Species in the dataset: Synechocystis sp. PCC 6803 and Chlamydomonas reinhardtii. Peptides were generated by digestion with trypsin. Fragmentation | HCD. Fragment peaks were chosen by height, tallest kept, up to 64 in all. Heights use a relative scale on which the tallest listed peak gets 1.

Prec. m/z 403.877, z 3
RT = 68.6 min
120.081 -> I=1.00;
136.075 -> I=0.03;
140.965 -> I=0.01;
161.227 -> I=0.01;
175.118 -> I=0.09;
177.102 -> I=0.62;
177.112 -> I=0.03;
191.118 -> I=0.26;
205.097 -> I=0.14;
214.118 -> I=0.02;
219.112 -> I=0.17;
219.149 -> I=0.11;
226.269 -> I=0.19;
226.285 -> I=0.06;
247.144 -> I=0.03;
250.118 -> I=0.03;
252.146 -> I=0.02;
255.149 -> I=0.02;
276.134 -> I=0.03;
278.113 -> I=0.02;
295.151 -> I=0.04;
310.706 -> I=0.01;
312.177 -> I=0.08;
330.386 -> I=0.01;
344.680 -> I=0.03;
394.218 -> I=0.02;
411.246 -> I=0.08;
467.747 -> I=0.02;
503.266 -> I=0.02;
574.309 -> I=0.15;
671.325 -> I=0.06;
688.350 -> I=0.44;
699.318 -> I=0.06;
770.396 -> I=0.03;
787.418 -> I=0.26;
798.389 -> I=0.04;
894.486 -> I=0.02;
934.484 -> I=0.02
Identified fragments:
120.081 immonium F
136.075 immonium Y
175.118 y1
177.102 a2
191.118 int FA-CO
205.097 b2
214.118 int VN
219.112 int FA
219.149 int FV-CO
247.144 int FV
250.118 int NY-CO
276.134 b3
278.113 int NY
295.151 y2-NH3
312.177 y2
344.680 y5²⁺
411.246 y3
467.747 y7²⁺
503.266 y8²⁺
574.309 y4
671.325 y5-NH3
688.350 y5
770.396 y6-NH3
787.418 y6
934.484 y7
Putative peptide: GFAFVNYVHR [99%]
Calculated mass: 1208.6091 Da
Share of listed intensity explained: 88%
Bonds covered: 8 of 9
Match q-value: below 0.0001
Protein's organism: Chlamydomonas reinhardtii
Observed mass: 1208.609 Da